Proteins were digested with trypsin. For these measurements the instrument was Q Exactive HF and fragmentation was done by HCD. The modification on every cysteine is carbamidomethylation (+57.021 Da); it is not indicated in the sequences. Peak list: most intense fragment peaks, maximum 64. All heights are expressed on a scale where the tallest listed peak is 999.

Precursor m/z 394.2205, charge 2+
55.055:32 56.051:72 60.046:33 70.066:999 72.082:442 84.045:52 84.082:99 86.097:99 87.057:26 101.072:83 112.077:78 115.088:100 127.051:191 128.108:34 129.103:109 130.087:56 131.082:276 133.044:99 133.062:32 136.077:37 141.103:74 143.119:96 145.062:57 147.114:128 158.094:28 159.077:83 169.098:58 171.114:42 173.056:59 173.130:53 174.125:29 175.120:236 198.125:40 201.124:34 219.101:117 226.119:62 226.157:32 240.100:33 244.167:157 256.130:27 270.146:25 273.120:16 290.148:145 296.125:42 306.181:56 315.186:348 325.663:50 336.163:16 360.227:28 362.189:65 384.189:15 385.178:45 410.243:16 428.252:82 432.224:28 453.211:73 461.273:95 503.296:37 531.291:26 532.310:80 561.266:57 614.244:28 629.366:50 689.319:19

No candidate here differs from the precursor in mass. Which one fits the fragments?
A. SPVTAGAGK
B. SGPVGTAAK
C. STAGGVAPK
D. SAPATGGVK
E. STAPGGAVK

Which one? D, SAPATGGVK.

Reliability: 0.99
Fragment matches: 60.046 a1, 70.066 immonium P, 72.082 immonium V, 84.082 immonium K-NH3, 129.103 y1-H2O, 130.087 y1-NH3, 131.082 a2, 141.103 int AP-CO, 147.114 y1, 159.077 b2, 169.098 int AP, 256.130 b3, 270.146 int PAT, 306.181 y7-H2O^2, 315.186 y7^2, 360.227 y4, 384.189 int PATGG, 461.273 y5, 532.310 y6, 629.366 y7